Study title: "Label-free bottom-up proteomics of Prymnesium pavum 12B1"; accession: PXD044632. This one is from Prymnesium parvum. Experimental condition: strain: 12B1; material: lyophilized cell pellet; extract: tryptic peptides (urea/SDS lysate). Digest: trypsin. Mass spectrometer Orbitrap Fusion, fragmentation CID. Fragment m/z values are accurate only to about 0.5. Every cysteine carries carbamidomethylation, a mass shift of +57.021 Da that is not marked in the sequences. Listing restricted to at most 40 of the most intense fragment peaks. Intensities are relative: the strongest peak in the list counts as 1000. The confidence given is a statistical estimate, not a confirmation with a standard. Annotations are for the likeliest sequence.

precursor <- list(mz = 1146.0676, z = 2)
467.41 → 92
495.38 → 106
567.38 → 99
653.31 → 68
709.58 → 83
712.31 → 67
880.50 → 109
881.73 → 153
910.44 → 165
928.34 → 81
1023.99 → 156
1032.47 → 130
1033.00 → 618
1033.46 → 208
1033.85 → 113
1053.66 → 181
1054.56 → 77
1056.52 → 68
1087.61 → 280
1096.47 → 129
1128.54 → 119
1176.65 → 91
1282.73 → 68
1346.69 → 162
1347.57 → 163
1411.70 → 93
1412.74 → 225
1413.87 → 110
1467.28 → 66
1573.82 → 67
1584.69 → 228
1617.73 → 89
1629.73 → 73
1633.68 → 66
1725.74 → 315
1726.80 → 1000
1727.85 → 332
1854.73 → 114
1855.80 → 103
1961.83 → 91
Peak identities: 1096.47 [y10] | 1725.74 [y16] | 1032.47 [y20^2] | 495.38 [b5] | 1282.73 [b13] | 1087.61 [y21-18^2] | 467.41 [a5] | 880.50 [y8 or b9] | 1411.70 [y13 or b14]
Sequence: VKPIGAPGCPFASEGDYVDALK
Match confidence: high, 90%
Mass error: -4.2 ppm | Explained intensity: 20% | Source protein: Ubiquitin-like domain-containing protein (AB1Y20_019532, A0AB34JSS4) | Protein positions: 151-172